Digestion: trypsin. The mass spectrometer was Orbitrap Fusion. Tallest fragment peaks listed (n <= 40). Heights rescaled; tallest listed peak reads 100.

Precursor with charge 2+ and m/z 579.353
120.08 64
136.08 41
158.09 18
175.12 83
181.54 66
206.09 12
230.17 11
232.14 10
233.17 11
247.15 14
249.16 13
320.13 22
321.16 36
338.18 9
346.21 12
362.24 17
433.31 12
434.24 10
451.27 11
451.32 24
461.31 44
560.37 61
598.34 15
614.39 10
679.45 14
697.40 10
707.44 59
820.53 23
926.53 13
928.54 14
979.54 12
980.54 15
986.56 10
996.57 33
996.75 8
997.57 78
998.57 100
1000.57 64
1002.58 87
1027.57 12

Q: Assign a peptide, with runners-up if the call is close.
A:
#1 [+304.2071]-GVVFLYR, 0.99

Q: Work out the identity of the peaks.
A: 120.08 immonium F, 136.08 immonium Y, 158.09 y(1)-NH3+, 175.12 y(1)+, 247.15 VF internal, 321.16 y(2)-NH3+, 338.18 y(2)+, 346.21 VVF internal, 362.24 b(1)+, 433.31 a(2)+, 434.24 y(3)-NH3+, 451.27 y(3)+, 461.31 b(2)+, 560.37 b(3)+, 598.34 y(4)+, 679.45 a(4)+, 697.40 y(5)+, 707.44 b(4)+, 820.53 b(5)+

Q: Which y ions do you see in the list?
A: y1, y2, y3, y4 and y5.

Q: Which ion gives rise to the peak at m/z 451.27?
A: The ion y(3)+ accounts for m/z 451.27: the last 3 residues (LYR), charge 1+.

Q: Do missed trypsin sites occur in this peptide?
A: None present.

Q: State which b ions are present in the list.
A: b1, b2, b3, b4 and b5.